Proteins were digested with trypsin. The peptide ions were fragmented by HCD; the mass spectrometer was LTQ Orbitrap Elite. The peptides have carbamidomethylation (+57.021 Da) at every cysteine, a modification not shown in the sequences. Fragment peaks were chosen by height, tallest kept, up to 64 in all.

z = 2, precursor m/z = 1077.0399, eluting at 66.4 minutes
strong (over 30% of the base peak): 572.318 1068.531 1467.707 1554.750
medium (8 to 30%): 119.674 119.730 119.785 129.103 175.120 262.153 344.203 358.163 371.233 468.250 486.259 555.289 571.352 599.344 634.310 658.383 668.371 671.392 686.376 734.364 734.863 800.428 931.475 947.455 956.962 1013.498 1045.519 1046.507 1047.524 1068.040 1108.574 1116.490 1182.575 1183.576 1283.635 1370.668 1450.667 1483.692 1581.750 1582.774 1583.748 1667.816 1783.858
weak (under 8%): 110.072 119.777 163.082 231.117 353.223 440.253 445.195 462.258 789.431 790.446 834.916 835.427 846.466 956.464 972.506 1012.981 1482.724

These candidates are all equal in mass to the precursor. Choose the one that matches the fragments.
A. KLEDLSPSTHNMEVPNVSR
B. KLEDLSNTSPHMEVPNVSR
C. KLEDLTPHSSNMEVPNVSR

A
The counts of b and y ions that match are 22 for A, 18 for B and 16 for C.

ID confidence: firm, 99%
Assignments:
imm(H)	110.07
y1	175.12
y2	262.15
b3-H2O	353.22
int. LED	358.16
b3	371.23
int. EDLS	445.20
b4-H2O	468.25
b4	486.26
y5-NH3	555.29
a5	571.35
y5	572.32
b5	599.34
a6	658.38
b6-H2O	668.37
y6	671.39
b6	686.38
y13(2+)	734.36
y13(2+) M+1	734.86
y7	800.43
y8	931.48
y17-H2O(2+)	947.46
y17(2+)	956.46
y17(2+) M+1	956.96
y18(2+)	1012.98
y9	1045.52
prec-H2O(2+)	1068.04
prec-NH3(2+)	1068.53
b10	1108.57
y10	1182.58
y10 M+1	1183.58
y11	1283.64
y12	1370.67
y13-NH3	1450.67
y13	1467.71
b13	1482.72
y14	1554.75
b14	1581.75
y15	1667.82